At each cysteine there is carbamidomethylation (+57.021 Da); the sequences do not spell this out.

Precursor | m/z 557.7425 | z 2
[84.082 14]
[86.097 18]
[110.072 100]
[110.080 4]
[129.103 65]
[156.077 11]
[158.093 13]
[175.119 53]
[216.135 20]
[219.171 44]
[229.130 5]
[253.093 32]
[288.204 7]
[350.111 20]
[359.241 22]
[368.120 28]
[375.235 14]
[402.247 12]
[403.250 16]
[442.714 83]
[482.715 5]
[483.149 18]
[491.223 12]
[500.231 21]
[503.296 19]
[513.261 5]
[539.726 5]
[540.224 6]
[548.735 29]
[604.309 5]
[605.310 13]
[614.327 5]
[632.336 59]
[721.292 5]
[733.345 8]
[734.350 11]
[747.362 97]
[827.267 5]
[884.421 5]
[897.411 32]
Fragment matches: 86.10 (immonium L/I) | 110.07 (immonium H) | 158.09 (y1-NH3) | 175.12 (y1) | 253.09 (internal DH) | 288.20 (y2) | 350.11 (b3-H2O) | 368.12 (b3) | 375.24 (y3) | 442.71 (y7^2+) | 483.15 (b4) | 491.22 (y8-H2O^2+) | 500.23 (y8^2+) | 503.30 (y4) | 548.74 (prec-H2O^2+) | 614.33 (y5-H2O) | 632.34 (y5) | 747.36 (y6) | 884.42 (y7)
Possible peptides:
1. DDHDEQSIR 0.99
Modified residues: none | Elemental formula: C43H67N15O20 | Theoretical neutral mass: 1113.4687 Da | Bond coverage: 8 of 8 | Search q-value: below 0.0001 | Measured neutral mass: 1113.470 Da

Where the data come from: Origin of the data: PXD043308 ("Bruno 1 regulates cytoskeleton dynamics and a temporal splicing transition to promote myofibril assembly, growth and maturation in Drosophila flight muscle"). Sample source (organism): Drosophila melanogaster. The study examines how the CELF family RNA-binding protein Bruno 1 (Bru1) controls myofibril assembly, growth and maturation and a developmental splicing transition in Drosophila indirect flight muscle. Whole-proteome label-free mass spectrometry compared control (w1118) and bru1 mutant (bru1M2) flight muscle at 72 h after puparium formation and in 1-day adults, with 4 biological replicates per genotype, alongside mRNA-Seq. Cleaved with trypsin. The spectra come from Q Exactive HF, and fragmentation was by HCD.